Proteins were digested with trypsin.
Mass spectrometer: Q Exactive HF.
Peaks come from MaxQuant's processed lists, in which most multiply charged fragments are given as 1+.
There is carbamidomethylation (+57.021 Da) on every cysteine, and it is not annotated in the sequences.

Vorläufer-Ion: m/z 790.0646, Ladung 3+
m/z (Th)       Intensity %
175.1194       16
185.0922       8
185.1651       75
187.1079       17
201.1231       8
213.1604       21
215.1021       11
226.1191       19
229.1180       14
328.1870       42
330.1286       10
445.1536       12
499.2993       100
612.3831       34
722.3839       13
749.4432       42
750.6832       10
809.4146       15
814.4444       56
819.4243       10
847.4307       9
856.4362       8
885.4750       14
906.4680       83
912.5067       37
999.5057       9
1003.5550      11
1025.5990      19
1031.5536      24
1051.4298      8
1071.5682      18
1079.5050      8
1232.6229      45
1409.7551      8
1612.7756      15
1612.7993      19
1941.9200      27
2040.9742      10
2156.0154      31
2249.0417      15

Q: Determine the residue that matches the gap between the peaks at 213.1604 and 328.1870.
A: It works out to 115.0266, which fits aspartate (D) (residue mass 115.0269).

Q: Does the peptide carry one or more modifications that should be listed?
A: Modifications to report: none.

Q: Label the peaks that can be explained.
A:
175.1194 y1
499.2993 y5
612.3831 y6
749.4432 y7
912.5067 y8
1025.5990 y9
1612.7993 y14
856.4362 y15++
1941.9200 y17
2040.9742 y18
2156.0154 y19
213.1604 b2
328.1870 b3
847.4307 y15-H2O++
185.1651 a2
187.1079 DV-CO internal
201.1231 ID-CO internal
215.1021 DV internal
226.1191 PGA internal
229.1180 ID internal
330.1286 DVD internal
445.1536 DVDD internal

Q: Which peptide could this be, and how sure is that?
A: VIDVDDVDDEDLLYHLPGAVR
Posterior probability: 90%

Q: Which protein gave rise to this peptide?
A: protein-tyrosine-phosphatase (VDGE_03768, A0A444RKP0), residues 285 to 305; it is shared, with other genes numbering 1.

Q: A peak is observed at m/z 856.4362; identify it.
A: m/z 856.4362 represents y15++, namely the last 15 residues (VDDEDLLYHLPGAVR), charge 2+.

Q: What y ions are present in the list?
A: y1, y5, y6, y7, y8, y9, y14, y15, y17, y18 and y19.